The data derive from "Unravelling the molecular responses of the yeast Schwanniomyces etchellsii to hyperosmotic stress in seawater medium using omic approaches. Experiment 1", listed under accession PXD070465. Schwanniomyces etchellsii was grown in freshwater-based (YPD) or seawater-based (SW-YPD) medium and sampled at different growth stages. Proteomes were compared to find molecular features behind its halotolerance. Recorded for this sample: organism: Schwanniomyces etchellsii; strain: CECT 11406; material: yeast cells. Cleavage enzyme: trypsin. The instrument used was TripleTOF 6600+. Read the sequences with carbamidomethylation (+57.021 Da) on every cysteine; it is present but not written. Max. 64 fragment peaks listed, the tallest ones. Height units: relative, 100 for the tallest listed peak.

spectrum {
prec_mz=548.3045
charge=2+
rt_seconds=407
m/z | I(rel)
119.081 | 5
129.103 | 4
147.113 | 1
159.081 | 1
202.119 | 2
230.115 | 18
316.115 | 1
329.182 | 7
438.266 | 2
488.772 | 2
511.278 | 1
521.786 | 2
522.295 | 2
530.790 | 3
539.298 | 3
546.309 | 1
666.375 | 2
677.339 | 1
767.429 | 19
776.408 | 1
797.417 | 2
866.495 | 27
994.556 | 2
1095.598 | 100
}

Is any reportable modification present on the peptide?
No modifications to list.

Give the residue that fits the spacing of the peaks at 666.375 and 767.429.
That is a gap of 101.054, so it matches threonine (T) (residue mass 101.048).

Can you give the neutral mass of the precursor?
The expression (m/z − 1.00728) × 2 evaluates to 1094.594 Da.

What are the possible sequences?
  TQVTVEYKK (confidence 99%)

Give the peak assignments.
[(129.10, "y1-H2O"), (147.11, "y1"), (202.12, "a2"), (230.12, "b2"), (329.18, "b3"), (438.27, "y3"), (488.77, "y8-H2O²⁺"), (511.28, "b5-H2O"), (539.30, "precursor-H2O²⁺"), (666.38, "y5"), (767.43, "y6"), (866.50, "y7"), (994.56, "y8"), (1095.60, "precursor")]